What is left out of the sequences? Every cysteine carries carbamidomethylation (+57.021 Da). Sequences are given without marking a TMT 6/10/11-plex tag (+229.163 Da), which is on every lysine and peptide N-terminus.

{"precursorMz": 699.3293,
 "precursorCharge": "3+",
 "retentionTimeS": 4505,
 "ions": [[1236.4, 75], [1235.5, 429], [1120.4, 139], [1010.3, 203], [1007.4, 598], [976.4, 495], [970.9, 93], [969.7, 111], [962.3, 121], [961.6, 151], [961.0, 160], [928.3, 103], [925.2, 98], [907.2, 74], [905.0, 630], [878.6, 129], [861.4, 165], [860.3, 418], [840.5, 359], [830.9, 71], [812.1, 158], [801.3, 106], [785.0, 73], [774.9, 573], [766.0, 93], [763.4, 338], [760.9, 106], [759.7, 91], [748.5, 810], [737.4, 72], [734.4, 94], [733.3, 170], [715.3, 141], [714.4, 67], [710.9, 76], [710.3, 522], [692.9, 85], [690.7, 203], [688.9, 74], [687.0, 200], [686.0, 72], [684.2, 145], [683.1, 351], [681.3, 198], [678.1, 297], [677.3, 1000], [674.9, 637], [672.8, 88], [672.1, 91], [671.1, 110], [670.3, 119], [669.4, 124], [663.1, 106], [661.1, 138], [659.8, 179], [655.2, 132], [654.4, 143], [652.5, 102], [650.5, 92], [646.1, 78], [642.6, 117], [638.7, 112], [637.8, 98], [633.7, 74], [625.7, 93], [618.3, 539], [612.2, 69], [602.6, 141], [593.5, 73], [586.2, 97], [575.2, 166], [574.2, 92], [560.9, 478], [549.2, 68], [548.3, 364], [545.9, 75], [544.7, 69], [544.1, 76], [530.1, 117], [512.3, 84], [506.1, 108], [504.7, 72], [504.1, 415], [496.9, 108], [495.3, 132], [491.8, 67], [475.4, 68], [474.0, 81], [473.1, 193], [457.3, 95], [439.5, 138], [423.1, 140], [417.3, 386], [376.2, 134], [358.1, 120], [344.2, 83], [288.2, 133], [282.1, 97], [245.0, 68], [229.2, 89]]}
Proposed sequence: DTEGMDEIDLAEMELR, 0.99
Modified residues: only the fixed ones
Chemical formula: C83[13C]4H143N20[15N]O34S2
Error: +0.4 ppm
Explained intensity: 50%
Cleavages seen: 11 of 15
Source protein: Plasma membrane calcium-transporting ATPase 4 (Atp2b4, Q6Q477)
Protein positions: 1073-1088
Protein's organism: Mus musculus
Measured neutral mass: 2094.966 Da
Order taken from the database: D1-G4, D6-E7
Ion assignments: 677.3 y5; 748.5 y6; 674.9 b10(2+); 905.0 b14(2+); 1007.4 b7; 774.9 b12(2+); 618.3 b9(2+); 710.3 b11(2+); 976.4 y8; 560.9 b8(2+); 1235.5 b9; 417.3 y3; 548.3 y4; 840.5 b13(2+); 763.4 b5; 678.1 y5 13C; 733.3 y12(2+); 961.6 b15(2+); 1120.4 b8; 288.2 y2; 766.0 b12-H2O(2+); 1236.4 b9 13C; 549.2 y4 13C

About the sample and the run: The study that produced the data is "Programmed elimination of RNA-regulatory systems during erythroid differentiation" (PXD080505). The study's record names Homo sapiens and Mus musculus. Sample details: material: sorted blood reticulocytes; method: TMT multiplexed, SPS-MS3 with FAIMS; fraction: BPRP fraction 04. The digestion used trypsin. How were the ions fragmented? By CID. The fragment scans are low resolution (about ±0.5 m/z).